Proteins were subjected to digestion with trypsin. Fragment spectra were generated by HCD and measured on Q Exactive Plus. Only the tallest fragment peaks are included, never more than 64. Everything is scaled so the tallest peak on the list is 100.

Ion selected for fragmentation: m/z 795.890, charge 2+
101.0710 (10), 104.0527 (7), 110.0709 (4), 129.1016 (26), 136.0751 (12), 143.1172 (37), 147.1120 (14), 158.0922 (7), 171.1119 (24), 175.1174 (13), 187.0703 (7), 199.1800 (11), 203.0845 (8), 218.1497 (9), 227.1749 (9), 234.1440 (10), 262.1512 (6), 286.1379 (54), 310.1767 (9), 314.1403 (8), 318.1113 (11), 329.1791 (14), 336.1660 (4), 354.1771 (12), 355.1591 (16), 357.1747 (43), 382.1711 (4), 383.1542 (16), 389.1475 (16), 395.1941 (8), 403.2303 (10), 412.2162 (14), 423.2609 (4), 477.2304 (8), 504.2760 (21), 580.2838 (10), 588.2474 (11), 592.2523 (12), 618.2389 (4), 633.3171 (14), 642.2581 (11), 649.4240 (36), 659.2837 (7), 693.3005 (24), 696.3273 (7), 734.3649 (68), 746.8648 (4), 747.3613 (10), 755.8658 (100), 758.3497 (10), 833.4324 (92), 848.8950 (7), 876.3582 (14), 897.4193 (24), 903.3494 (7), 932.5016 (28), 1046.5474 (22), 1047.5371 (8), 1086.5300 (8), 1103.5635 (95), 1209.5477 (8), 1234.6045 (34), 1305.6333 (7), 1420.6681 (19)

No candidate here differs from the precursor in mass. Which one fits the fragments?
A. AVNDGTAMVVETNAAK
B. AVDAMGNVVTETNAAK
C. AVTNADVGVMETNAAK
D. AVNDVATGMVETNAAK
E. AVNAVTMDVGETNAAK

It is B, AVDAMGNVVTETNAAK. Matched b and y ion counts: 7 for A, 18 for B, 7 for C, 7 for D and 7 for E.

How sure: 0.99
Fragment annotation: 147.1120 y1 +K | 218.1497 y2 +A | 403.2303 y4 +NA | 504.2760 y5 +T | 633.3171 y6 +E | 734.3649 y7 +T | 833.4324 y8 +V | 932.5016 y9 +V | 1046.5474 y10 +N | 1103.5635 y11 +G | 1234.6045 y12 +M | 1305.6333 y13 +A | 1420.6681 y14 +D | 171.1119 b2 +AV | 286.1379 b3 +D | 357.1747 b4 +A | 659.2837 b7 +MGN | 758.3497 b8 +V | 129.1016 y1-18 | 1086.5300 y11-17 | 642.2581 b7-17 | 143.1172 a2 | 329.1791 a4 | 187.0703 internal DA | 203.0845 internal AM | 318.1113 internal DAM | 104.0527 imm(M)